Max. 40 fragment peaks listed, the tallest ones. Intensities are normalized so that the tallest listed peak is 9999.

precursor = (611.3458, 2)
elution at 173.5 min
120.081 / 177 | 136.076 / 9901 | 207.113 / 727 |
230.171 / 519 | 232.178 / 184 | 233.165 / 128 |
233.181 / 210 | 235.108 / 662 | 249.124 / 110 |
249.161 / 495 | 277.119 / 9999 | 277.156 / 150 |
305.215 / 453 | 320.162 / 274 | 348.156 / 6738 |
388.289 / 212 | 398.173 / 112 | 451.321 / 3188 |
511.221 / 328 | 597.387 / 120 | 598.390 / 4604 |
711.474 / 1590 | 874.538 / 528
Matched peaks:
m/z 451.32: y(1) +K(tmtpro)
m/z 598.39: y(2) +F
m/z 711.47: y(3) +L
m/z 874.54: y(4) +Y
m/z 277.12: b(2) +(ac)-AY
m/z 348.16: b(3) +A
m/z 511.22: b(4) +Y
m/z 249.12: a(2)
m/z 320.16: a(3)
m/z 207.11: internal YA-CO
m/z 235.11: internal YA
m/z 249.16: internal YL-CO
m/z 277.16: internal YL
m/z 398.17: internal YAY
m/z 120.08: immonium F
m/z 136.08: immonium Y
m/z 305.22: tag ion
First choice: (ac)-AYAYLFK(tmtpro)
Confidence: 0.99
Chemical formula: C55[13C]7H89N9[15N]2O14
Monoisotopic mass: 1220.6766 Da
Error: +0.4 ppm
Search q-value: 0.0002
Source protein: Ras-related protein Rab-2A (Rab2a, P53994)
Position in protein: 2-8
Organism: Mus musculus
Measured neutral mass: 1220.677 Da
Order not shown by the fragments: A1-Y2

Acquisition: Sampled organism(s): Mus musculus. Sample details: strain: Ts65Dn x B6C3F1 offspring; material: cerebral cortex synaptic fraction; extract: Triton-insoluble synaptic fraction. Proteolytic enzyme: trypsin. MS/MS acquired on Orbitrap Fusion.